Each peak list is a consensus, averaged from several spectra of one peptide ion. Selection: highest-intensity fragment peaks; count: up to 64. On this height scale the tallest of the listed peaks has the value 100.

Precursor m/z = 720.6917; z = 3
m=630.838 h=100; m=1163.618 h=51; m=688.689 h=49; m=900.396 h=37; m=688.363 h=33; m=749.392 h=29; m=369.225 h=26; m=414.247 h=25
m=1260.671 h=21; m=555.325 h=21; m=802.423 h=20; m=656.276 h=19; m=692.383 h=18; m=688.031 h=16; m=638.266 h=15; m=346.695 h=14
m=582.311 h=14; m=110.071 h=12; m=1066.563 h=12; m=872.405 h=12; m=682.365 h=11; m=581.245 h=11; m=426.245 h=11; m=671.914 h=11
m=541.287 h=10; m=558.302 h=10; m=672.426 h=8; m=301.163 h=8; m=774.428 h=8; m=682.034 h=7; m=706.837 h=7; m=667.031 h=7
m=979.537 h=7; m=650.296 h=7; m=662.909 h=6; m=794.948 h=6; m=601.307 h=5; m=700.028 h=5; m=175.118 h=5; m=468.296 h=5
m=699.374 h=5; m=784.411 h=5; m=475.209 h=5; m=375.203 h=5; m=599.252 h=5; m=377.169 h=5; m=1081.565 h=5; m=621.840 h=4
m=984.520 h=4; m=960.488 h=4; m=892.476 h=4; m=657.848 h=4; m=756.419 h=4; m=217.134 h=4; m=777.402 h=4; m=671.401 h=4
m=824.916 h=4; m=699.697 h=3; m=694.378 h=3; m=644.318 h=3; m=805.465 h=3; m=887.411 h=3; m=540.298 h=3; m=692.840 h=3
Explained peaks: y1+ = 175.12; y3+ = 369.23; y4+ = 468.30; y5+ = 555.33; y6+ = 692.38; y6++ = 346.70; y7+ = 805.47; y9+ = 979.54; y10+ = 1066.56; y11+ = 1163.62; y11++ = 582.31; y12+ = 1260.67; y12++ = 630.84; y16++ = 824.92; b4+ = 599.25; b5+ = 656.28; b7+ = 900.40; y12-H2O++ = 621.84; b2-H3PO4+ = 301.16; b3-H3PO4+ = 414.25; b4-H2O+ = 581.25; b5-H3PO4+ = 558.30; b5-H2O+ = 638.27; b7-H3PO4+ = 802.42; b16-H2O++ = 887.41; a7+ = 872.41; parent-H3PO4+++ = 688.03; immonium H = 110.07; parent-H3PO4+++ isotope = 688.36; parent-H3PO4+++ 2nd isotope = 688.69
Potential peptides:
1. (itraq4)-SS(ph)ISGPFPPSSSLHSVPPR: toss-up
2. (itraq4)-S(ph)SISGPFPPSSSLHSVPPR: toss-up
Protein match: Rab11 family-interacting protein 5 (Rab11fip5, Q8R361)
Location: 356-374

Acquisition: The biological material was derived from Mus musculus. Fragmentation was done with HCD.